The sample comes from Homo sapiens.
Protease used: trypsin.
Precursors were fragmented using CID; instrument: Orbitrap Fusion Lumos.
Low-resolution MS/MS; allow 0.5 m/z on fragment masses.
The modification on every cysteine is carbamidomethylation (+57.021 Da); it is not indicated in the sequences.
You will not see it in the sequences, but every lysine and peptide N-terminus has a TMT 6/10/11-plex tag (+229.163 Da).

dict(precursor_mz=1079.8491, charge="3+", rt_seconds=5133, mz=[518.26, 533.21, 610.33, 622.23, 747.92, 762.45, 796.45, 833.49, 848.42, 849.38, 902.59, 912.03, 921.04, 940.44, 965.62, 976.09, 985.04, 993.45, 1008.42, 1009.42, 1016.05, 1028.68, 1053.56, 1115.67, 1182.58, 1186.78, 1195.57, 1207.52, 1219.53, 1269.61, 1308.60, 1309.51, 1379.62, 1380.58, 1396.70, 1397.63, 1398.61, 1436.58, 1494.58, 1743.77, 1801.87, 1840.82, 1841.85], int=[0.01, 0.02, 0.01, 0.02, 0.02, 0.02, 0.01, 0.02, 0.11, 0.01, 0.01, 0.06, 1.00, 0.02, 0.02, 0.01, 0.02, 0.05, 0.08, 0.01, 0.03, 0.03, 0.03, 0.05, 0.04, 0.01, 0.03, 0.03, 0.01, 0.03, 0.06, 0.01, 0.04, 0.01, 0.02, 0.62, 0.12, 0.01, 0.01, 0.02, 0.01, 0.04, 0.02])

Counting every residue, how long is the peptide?
28 amino acid residues.

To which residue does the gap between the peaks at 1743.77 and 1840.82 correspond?
With a residue mass of 97.05, proline (P) matches the gap of 97.05.

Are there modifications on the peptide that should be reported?
None.

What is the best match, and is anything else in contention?
- PGPEGEGSLESQPPPLQTQACPESSCLR [0.99]

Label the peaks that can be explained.
921.04 (y16++) | 1397.63 (b12) | 1398.61 (b12 isotope) | 848.42 (y7) | 1008.42 (y8) | 1308.60 (y11) | 912.03 (y16-H2O++) | 1115.67 (b20++) | 1840.82 (y16) | 1182.58 (b10) | 1028.68 (y18++) | 1195.57 (b21++) | 1053.56 (b9) | 1269.61 (b11) | 1207.52 (y10) | 1016.05 (b18++) | 965.62 (b17++) | 985.04 (y17++) | 1743.77 (y15) | 940.44 (b8) | 1841.85 (y16 isotope) | 1309.51 (y11 isotope) | 610.33 (b4) | 1009.42 (y8 isotope) | 1436.58 (y12) | 849.38 (y7 isotope) | 1801.87 (b16)

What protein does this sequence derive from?
Protein HEXIM1 (HEXIM1, O94992), residues 59 to 86.

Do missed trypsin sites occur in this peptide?
No missed sites.